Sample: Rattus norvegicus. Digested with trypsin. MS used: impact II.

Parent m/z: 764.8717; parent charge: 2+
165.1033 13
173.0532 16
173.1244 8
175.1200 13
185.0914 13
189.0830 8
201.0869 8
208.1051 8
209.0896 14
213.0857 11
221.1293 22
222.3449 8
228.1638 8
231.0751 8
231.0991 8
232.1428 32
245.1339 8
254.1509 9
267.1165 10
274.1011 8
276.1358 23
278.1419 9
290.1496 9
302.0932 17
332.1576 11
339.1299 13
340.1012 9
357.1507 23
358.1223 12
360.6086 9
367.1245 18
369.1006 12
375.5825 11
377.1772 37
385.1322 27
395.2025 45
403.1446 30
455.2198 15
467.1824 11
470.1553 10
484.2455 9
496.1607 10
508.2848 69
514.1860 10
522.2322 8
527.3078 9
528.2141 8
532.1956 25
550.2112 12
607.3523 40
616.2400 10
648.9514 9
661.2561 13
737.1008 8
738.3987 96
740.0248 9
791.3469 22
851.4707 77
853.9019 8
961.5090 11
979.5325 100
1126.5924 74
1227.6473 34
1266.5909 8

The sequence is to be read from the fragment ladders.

Charge 2+ and m/z 764.8717 put the neutral mass of the precursor at 1527.729 Da.

y ladder (C-terminus first), start = water + proton (19.018):
y1 175.1200: +156.1022 = R
y2 232.1428: +57.0228 = G
y3 395.2025: +163.0597 = Y
y4 508.2848: +113.0823 = L/I
y5 607.3523: +99.0675 = V
y6 738.3987: +131.0464 = M
y7 851.4707: +113.0720 = L/I
y8 979.5325: +128.0618 = Q
y9 1126.5924: +147.0599 = F
y10 1227.6473: +101.0549 = T
MH+ - last y ion: 301.09 = possibly D + W

In the b series, reading runs from the N-terminus and begins at a proton (1.007):
b2 173.0532: +172.0459 = possibly D + G
b3 302.0932: +129.0400 = E
b4 403.1446: +101.0514 = T
b5 550.2112: +147.0666 = F
b7 791.3469: +241.1357 = possibly L/I + Q

What the steps support is [172.0459 Da]ETFQLMVLYGR; they leave the rest open. Read L as L or I.

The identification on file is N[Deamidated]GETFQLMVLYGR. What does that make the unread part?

N[Deamidated]G weighs 172.048, for the gap of 172.0459.
Peptide mass: 1527.739 Da (calculated).

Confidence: 0.99
Explained peaks:
173.05,b2
175.12,y1
232.14,y2
274.10,a3
302.09,b3
377.18,int. TFQ
385.13,b4-H2O
395.20,y3
403.14,b4
508.28,y4
532.20,b5-H2O
550.21,b5
607.35,y5
661.26,b6-NH3
738.40,y6
791.35,b7
851.47,y7
979.53,y8
1126.59,y9
1227.65,y10